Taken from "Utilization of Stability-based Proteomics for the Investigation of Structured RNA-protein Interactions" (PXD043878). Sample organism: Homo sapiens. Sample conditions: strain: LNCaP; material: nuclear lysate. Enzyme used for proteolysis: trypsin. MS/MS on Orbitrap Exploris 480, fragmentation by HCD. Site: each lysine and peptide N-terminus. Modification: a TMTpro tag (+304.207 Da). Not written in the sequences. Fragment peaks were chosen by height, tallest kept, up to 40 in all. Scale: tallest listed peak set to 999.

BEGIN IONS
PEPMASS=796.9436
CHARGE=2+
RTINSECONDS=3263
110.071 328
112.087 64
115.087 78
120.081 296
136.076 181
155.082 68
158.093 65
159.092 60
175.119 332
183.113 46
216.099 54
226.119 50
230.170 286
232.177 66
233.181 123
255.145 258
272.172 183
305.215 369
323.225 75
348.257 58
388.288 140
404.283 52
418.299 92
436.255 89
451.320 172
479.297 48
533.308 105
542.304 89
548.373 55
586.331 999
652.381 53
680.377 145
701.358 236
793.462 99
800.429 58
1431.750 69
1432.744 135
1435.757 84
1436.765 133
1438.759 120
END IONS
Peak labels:
m/z 175.119: y1
m/z 272.172: y2
m/z 586.331: y5
m/z 701.358: y6
m/z 800.429: y7
m/z 533.308: b2
m/z 680.377: b3
m/z 793.462: b4
m/z 158.093: y1-NH3
m/z 255.145: y2-NH3
m/z 652.381: a3
m/z 216.099: TN internal
m/z 112.087: Imm-R-NH3
m/z 120.081: Imm-F
m/z 305.215: intact tag
Putative IDs:
#1 PMFIVN[Deamidated]TNVPR [95%]
Modifications: deamidation on N6; Calculated monoisotopic mass: 1591.8717 Da; Explained intensity: 55%; Bonds covered: 7 of 10; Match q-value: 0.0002; Organism: Homo sapiens; Precursor neutral mass: 1591.873 Da